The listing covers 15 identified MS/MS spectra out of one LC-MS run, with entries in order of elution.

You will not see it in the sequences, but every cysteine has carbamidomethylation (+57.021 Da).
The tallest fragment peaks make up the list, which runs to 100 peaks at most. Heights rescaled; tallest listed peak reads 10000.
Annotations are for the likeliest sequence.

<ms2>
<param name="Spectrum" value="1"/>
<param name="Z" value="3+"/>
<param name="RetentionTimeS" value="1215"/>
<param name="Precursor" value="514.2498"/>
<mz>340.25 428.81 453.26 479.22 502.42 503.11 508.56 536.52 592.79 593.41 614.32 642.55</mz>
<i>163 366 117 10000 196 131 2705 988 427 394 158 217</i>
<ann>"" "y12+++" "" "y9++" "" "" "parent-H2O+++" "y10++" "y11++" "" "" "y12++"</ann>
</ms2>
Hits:
1. QEVLDDNISSGHAR [90%]

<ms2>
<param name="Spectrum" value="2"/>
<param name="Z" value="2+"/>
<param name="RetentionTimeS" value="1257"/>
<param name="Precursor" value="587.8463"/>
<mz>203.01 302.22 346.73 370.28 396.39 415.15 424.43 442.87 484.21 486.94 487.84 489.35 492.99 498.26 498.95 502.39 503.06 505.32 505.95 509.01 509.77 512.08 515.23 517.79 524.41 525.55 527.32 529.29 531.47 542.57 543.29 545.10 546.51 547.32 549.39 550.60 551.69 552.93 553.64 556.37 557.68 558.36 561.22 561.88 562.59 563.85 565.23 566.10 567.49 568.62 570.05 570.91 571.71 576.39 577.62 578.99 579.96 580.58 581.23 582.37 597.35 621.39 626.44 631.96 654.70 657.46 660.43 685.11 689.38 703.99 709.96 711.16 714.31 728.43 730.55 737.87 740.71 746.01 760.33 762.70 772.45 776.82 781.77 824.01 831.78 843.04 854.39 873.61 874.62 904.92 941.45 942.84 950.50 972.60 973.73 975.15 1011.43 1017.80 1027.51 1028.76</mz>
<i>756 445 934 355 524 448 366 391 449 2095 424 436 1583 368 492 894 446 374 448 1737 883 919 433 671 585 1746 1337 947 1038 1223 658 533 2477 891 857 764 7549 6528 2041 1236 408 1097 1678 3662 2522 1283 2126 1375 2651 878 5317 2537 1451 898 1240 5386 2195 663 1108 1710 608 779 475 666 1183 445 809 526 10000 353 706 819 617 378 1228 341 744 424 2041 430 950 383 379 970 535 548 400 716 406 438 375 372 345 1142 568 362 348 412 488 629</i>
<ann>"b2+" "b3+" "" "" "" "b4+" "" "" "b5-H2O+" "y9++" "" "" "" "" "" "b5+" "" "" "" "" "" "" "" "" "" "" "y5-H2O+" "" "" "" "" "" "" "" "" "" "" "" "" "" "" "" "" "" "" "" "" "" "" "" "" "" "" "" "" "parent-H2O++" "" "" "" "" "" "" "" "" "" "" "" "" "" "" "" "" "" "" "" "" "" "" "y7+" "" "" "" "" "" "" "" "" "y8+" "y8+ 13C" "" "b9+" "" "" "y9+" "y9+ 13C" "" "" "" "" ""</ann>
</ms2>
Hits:
1. AMVISKPTISK [90%]

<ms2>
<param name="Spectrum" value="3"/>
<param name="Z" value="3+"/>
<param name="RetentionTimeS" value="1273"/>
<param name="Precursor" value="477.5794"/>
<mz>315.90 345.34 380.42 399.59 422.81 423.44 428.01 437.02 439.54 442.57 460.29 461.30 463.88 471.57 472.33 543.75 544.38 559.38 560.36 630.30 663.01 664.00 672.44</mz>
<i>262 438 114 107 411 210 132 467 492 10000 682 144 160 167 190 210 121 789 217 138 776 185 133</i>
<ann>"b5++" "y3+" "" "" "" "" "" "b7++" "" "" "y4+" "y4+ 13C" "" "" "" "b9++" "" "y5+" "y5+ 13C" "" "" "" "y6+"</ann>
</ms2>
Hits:
1. DRDKDEIVDIGR [90%]

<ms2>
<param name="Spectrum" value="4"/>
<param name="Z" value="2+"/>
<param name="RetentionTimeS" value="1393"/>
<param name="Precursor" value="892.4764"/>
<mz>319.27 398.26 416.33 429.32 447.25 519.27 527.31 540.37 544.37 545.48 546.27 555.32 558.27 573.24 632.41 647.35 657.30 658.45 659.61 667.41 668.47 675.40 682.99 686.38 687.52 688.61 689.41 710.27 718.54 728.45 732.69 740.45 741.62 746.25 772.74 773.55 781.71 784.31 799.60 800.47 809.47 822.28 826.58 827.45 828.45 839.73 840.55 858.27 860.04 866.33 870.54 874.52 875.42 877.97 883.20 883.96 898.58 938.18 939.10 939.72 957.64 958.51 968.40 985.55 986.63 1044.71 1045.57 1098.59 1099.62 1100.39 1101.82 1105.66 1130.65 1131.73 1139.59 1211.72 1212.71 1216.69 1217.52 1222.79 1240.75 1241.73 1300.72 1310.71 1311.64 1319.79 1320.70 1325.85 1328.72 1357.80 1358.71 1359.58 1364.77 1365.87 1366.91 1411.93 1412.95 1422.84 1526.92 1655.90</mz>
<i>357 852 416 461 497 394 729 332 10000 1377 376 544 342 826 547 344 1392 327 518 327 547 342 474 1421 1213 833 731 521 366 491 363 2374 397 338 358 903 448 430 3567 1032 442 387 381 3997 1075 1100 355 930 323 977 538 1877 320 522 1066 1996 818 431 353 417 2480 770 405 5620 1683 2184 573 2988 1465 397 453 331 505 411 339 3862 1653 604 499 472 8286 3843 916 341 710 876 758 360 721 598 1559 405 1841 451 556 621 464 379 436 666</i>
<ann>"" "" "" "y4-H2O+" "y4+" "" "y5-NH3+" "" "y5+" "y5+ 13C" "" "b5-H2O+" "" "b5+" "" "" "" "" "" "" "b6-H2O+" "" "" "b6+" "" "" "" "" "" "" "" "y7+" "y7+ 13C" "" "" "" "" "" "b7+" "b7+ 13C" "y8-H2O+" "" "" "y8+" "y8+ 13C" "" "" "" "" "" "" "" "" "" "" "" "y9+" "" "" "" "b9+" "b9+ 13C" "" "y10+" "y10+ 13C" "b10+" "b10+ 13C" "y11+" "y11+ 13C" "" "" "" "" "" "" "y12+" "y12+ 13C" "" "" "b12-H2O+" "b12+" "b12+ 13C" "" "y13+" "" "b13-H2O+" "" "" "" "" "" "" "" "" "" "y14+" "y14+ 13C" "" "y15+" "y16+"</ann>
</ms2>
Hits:
1. KEDTVIISASPVPGNEK [99%]

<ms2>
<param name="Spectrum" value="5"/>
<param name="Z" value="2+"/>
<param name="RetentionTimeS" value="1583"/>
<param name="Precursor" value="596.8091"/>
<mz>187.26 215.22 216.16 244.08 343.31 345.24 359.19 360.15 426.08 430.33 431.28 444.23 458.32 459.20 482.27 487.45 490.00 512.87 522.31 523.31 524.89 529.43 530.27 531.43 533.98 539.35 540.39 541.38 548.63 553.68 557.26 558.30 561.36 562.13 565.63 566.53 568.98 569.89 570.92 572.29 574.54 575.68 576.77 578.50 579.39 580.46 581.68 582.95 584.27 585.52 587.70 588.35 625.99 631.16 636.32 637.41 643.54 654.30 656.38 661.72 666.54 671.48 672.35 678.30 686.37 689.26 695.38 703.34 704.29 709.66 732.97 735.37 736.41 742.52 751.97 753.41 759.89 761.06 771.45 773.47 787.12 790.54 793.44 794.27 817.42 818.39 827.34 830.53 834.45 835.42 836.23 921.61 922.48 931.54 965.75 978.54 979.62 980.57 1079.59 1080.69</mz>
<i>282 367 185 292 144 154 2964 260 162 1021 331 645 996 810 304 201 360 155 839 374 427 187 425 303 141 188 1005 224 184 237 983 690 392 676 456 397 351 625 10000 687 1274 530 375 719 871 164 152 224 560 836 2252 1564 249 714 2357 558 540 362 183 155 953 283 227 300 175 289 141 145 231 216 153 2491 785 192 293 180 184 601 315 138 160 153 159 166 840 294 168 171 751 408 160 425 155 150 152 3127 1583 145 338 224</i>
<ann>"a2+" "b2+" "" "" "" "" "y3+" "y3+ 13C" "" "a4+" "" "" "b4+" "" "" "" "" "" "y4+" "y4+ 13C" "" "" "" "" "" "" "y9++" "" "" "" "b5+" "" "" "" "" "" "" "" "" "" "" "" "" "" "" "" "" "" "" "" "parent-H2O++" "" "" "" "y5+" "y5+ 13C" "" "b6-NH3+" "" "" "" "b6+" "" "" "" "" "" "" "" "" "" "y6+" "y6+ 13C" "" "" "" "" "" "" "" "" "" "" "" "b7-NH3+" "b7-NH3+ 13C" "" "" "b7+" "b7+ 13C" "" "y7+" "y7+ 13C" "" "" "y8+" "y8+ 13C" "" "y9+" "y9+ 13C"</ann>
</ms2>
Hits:
1. ITGWVNYPSR [99%]

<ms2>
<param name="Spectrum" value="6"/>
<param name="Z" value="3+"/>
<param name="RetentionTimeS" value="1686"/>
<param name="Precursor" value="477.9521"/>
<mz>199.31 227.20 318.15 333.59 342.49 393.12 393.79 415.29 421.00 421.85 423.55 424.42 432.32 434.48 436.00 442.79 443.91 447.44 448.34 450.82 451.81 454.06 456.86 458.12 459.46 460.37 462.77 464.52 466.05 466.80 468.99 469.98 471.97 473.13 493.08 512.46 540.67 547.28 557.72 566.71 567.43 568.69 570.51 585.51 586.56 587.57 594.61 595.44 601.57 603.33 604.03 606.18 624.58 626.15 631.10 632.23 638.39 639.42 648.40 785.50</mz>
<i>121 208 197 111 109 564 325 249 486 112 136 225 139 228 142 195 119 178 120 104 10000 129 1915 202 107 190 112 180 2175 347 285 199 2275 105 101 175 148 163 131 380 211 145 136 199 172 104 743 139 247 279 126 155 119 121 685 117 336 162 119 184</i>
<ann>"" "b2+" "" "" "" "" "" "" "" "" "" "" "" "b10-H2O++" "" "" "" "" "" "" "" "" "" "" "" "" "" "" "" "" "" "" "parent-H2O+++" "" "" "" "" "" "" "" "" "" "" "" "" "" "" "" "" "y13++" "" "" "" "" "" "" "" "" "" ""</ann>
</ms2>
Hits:
1. LIGIGGTATTVSTIK [90%]

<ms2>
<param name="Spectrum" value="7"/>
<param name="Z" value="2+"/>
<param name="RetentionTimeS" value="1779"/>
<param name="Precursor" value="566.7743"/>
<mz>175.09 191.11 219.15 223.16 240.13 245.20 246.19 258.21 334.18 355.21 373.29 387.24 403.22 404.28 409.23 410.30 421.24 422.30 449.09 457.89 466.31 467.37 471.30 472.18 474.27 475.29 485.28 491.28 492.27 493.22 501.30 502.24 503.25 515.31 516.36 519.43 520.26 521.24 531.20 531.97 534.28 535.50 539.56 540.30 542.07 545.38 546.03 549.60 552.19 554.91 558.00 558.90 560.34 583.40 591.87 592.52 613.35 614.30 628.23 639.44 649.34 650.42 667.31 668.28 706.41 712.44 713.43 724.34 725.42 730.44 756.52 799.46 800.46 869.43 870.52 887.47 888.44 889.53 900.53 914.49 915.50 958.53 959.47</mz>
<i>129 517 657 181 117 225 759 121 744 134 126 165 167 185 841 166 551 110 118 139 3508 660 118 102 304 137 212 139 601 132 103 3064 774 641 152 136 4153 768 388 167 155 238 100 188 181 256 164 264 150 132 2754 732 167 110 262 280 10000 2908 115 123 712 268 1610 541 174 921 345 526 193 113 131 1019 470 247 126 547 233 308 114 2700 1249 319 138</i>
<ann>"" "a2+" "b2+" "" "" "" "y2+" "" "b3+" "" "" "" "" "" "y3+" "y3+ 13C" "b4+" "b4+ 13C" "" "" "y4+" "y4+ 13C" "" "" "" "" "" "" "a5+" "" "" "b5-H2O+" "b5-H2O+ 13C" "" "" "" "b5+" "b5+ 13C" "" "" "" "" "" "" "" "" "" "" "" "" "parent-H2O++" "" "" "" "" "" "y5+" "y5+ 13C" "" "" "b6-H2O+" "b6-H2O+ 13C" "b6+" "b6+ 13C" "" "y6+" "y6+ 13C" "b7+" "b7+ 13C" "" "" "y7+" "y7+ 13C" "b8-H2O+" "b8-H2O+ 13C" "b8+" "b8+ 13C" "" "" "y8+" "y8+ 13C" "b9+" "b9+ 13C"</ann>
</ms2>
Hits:
1. AFDSVFGYAR [99%]

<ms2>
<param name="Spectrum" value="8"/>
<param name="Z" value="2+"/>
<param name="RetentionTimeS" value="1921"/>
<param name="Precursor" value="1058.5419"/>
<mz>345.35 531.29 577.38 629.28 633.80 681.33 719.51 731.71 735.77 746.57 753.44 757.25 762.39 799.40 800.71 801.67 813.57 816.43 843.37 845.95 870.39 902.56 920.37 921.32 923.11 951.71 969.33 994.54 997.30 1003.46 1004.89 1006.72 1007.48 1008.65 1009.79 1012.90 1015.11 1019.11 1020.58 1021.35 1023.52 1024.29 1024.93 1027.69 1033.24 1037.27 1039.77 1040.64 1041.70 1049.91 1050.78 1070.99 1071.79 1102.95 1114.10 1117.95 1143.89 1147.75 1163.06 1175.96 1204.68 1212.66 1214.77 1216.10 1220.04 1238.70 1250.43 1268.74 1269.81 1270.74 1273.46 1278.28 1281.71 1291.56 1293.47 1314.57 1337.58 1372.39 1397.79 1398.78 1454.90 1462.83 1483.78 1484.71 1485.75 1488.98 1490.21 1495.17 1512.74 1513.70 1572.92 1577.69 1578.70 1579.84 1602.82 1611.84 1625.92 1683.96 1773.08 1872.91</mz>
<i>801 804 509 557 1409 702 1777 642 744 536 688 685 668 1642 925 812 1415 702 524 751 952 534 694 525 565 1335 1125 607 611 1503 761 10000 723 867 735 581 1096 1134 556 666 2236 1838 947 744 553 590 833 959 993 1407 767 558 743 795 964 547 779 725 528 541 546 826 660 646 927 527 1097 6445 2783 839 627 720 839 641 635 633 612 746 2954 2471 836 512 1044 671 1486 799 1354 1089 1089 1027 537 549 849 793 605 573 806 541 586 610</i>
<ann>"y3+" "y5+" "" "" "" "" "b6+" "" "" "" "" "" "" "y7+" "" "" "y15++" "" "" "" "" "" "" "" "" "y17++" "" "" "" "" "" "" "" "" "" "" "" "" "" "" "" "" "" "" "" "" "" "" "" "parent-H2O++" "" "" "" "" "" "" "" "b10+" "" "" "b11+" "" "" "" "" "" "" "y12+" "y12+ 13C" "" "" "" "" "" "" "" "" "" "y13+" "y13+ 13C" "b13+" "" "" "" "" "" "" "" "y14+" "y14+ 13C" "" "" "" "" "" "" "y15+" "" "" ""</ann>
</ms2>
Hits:
1. TLYILDEPTTGLHMADVAR [99%]

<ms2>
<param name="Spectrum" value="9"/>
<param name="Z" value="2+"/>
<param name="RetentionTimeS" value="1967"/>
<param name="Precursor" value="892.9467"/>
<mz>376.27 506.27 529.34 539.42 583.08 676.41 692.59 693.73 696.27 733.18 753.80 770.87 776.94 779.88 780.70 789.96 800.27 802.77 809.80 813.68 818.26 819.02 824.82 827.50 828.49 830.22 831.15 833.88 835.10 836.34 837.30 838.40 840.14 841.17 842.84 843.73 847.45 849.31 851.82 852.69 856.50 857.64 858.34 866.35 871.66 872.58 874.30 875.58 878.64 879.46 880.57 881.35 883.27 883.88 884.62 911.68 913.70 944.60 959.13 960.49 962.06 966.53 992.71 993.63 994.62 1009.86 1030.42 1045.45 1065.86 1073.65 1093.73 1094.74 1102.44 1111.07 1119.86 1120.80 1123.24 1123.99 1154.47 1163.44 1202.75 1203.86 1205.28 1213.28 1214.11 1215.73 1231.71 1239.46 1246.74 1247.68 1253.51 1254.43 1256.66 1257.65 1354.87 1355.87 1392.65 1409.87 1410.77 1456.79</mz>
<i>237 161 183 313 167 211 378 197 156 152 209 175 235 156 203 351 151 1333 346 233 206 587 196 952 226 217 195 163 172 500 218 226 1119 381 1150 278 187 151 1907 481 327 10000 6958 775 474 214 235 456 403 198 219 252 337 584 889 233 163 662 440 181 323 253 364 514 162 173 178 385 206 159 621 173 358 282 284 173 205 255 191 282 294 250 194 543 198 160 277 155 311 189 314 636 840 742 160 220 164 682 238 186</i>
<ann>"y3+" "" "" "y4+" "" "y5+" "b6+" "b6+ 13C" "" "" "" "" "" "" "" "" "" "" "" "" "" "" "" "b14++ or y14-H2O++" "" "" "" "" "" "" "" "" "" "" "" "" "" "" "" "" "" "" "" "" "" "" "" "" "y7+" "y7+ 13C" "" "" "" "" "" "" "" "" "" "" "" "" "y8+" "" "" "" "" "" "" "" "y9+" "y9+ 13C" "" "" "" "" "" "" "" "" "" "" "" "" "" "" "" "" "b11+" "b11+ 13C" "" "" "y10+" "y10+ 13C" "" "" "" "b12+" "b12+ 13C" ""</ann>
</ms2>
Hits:
1. ITNSLYTNTTHYPFL [90%]

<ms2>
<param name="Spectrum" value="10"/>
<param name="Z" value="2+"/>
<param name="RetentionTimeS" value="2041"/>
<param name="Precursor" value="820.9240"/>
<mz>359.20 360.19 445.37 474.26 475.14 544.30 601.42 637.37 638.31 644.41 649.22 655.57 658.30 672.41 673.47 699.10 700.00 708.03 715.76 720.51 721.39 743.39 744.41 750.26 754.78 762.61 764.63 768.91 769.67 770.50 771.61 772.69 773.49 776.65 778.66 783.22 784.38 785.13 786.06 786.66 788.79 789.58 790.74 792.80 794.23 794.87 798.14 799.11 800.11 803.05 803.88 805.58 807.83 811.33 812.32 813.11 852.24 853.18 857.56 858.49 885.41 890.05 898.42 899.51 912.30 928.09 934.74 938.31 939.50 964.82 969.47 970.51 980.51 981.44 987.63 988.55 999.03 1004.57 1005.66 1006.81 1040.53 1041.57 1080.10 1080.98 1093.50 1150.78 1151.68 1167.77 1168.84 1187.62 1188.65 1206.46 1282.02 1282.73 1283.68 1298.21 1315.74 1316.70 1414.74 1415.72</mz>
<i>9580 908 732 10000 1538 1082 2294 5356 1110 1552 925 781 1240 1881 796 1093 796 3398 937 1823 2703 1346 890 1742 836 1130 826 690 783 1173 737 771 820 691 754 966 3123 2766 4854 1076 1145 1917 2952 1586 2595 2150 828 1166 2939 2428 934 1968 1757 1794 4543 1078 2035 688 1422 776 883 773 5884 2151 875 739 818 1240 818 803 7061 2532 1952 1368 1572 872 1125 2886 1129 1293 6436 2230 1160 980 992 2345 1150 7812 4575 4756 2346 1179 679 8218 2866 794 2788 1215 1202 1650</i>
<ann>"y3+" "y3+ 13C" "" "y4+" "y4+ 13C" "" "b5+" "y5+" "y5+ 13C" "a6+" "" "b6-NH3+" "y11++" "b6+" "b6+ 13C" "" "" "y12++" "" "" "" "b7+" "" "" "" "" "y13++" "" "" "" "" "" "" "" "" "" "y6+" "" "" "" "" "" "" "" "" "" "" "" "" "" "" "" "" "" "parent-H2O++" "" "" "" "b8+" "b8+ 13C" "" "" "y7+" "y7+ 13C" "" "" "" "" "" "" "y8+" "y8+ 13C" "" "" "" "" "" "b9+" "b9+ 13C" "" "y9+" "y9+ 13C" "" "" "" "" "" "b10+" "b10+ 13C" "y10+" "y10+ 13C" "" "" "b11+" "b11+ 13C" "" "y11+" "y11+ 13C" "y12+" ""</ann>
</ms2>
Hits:
1. ILVQFAANFYDPSR [99%]

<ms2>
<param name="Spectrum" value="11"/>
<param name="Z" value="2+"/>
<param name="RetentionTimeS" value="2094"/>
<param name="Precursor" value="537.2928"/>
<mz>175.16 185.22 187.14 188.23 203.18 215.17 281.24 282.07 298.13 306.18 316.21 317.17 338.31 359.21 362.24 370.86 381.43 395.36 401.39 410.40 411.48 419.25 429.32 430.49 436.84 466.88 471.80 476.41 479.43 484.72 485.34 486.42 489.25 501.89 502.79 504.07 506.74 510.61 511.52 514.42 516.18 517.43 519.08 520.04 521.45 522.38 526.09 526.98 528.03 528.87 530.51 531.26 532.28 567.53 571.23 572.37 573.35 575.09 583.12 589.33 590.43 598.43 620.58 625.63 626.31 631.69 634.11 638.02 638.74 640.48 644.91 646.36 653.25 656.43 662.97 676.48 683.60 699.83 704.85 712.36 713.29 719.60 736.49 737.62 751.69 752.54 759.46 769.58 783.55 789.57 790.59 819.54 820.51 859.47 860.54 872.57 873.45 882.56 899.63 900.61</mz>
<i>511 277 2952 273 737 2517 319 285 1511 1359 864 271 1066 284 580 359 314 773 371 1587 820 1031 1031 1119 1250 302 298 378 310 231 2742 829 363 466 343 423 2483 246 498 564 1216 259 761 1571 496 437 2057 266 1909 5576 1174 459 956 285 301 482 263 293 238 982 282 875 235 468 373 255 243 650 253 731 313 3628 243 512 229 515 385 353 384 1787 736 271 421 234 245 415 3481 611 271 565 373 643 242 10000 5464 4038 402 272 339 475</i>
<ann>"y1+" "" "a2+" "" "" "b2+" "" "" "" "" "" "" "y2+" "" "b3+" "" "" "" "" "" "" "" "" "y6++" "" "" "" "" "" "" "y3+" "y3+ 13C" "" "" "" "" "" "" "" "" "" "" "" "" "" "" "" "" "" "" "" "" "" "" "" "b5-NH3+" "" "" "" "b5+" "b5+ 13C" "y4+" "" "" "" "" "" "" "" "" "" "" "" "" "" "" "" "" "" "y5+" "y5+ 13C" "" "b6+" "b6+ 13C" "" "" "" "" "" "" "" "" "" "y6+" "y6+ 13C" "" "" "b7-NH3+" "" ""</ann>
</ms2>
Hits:
1. TLFNLFYR [99%]

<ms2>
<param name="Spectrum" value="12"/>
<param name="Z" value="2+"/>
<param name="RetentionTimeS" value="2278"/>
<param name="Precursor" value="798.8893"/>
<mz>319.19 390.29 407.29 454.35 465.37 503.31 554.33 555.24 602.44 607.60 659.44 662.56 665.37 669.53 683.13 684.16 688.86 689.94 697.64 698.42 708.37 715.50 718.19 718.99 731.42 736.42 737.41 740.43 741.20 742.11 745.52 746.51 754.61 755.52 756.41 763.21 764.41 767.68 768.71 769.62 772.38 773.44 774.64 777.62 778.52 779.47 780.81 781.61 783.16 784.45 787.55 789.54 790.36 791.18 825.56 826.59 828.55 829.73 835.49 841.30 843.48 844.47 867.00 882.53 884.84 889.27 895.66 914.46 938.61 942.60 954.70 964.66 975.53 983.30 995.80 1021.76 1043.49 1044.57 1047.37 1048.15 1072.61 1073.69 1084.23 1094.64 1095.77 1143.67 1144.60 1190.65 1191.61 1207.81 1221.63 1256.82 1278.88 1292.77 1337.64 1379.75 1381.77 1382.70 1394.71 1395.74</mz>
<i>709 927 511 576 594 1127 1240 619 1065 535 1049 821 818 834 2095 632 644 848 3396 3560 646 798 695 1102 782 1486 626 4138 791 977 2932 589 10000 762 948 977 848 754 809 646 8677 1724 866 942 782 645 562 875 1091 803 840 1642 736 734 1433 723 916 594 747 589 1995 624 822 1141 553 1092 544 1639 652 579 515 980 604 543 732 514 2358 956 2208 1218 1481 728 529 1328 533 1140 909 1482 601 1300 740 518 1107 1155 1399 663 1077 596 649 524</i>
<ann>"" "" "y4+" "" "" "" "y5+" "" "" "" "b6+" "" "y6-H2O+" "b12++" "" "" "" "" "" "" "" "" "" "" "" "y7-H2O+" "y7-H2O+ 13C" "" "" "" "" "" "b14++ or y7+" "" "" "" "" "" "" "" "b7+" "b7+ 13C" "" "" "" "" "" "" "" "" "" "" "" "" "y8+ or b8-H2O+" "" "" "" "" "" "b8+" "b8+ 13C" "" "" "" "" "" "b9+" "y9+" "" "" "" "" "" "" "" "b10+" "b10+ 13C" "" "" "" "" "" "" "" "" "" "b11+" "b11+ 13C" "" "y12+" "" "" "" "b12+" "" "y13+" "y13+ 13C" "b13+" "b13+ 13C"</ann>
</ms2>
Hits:
1. SKCPADIAAEFFGIA [99%]

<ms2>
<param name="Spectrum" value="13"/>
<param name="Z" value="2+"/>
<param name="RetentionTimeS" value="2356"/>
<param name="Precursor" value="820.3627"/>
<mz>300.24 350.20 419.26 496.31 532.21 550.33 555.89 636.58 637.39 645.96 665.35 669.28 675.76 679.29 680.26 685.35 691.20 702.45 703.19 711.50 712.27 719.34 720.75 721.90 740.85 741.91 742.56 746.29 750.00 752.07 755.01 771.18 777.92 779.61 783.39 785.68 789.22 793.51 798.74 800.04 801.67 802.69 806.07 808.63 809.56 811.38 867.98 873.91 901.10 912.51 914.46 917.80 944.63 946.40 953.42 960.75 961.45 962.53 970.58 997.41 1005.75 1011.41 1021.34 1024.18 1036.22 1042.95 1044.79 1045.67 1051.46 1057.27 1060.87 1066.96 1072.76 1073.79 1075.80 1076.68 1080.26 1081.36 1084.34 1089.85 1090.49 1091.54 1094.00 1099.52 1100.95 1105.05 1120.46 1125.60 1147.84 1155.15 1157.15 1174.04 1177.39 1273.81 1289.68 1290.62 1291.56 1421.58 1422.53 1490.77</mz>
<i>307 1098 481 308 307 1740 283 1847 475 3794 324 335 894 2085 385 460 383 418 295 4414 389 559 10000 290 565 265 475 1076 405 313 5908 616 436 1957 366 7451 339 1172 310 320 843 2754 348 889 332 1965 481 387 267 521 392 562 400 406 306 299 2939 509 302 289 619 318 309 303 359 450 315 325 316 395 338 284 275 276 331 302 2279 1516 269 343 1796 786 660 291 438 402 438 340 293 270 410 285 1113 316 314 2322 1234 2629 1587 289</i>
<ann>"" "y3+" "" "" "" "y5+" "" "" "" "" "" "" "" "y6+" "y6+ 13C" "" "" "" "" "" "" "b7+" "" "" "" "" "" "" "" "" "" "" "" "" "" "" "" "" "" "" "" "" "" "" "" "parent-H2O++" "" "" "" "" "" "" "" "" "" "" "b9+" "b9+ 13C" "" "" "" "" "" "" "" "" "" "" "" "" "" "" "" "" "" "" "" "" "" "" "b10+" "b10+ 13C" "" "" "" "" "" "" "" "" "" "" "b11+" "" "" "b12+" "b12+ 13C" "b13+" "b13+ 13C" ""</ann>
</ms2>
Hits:
1. ALGCSDDEIESLMSI [99%]

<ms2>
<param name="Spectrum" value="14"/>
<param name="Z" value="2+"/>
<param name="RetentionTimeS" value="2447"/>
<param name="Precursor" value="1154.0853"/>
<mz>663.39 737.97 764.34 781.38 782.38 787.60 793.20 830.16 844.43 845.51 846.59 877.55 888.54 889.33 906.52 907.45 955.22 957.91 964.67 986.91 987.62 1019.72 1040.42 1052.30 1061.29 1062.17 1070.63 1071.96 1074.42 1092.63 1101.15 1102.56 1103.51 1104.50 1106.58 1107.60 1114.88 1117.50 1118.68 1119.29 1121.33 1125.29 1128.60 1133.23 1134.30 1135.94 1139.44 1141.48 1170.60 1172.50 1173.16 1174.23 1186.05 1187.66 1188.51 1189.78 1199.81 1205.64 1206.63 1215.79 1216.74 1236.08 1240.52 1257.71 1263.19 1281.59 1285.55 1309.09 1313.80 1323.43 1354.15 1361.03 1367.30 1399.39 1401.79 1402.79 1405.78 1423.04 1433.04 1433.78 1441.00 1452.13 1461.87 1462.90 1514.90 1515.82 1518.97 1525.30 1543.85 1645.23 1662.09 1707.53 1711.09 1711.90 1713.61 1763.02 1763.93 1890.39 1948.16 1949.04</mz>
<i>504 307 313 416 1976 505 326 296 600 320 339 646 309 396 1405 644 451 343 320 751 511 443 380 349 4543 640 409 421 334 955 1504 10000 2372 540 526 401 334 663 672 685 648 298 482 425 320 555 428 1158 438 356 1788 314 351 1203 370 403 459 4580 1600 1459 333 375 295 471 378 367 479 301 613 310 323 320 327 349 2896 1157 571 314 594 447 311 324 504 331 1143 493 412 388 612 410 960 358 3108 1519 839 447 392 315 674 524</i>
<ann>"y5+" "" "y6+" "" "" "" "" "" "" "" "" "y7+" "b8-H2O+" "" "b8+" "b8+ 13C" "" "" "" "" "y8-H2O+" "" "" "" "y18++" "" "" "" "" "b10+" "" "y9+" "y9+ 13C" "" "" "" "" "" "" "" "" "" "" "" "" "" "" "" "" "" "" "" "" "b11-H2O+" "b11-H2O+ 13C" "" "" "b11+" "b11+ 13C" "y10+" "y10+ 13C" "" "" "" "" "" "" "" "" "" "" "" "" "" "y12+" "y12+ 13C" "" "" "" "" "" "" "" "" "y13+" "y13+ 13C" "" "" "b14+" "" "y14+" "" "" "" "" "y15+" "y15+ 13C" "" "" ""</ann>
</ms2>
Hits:
1. VSPNFTFLGEIPQLTDFEPR [99%]

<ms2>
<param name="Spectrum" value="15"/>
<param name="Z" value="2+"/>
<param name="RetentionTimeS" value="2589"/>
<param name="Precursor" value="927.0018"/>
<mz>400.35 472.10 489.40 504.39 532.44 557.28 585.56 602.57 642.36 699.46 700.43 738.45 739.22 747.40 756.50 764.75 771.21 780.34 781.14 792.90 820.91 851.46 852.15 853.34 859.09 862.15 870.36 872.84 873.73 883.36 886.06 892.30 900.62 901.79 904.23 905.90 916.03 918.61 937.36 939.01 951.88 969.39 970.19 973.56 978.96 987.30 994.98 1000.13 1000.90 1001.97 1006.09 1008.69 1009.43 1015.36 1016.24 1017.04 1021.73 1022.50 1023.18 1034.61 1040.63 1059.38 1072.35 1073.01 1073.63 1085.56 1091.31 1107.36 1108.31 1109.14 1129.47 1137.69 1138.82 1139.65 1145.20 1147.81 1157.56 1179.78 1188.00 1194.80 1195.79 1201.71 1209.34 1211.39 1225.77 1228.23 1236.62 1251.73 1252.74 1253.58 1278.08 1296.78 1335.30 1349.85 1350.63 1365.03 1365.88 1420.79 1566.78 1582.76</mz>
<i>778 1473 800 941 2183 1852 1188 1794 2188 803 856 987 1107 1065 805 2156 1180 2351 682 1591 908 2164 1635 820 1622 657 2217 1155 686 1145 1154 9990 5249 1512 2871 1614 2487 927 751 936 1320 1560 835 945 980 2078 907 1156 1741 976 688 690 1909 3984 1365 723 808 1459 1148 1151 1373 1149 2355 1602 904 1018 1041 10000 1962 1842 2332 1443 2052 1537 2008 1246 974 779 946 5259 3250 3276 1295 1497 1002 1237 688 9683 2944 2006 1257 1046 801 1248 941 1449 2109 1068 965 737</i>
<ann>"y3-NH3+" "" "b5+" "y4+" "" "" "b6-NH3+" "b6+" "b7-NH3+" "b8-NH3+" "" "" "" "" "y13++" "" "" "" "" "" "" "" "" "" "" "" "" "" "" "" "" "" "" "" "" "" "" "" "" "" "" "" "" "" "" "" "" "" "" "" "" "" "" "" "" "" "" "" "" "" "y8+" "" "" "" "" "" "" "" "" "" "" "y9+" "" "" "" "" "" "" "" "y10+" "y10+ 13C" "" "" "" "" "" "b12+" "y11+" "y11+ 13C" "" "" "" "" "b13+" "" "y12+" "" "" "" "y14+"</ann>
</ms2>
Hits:
1. GNVAFLGGPLYFLSELR [99%]

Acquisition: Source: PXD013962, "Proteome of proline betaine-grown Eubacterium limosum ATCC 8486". The sample is from Eubacterium limosum. The protease here was trypsin. Recorded on Orbitrap Fusion. Fragments were measured at unit resolution, so match them within 0.5 m/z.